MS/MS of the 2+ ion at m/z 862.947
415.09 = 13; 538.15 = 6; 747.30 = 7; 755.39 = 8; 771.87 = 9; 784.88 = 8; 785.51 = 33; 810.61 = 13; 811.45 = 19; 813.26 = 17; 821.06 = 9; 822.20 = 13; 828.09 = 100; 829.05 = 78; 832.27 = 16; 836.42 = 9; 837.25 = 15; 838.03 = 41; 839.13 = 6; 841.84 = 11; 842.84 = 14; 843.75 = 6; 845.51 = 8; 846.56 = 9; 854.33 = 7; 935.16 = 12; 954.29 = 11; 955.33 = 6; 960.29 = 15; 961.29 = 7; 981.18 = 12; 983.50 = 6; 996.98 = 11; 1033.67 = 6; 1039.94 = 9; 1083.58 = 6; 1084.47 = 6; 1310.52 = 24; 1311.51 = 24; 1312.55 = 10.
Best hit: (cam)-ASQAPSSFQLLYDLK, 0.40; something unlisted, 0.60
Ions assigned: 1310.52 y11; 1311.51 y11 13C; 415.09 b4; 755.39 y13(2+); 747.30 y6-NH3; 538.15 y4

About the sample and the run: Recorded for this sample: material: liver. Digestion was done with trypsin. Fragmented using CID. Expect fragment mass errors of up to 0.5 m/z.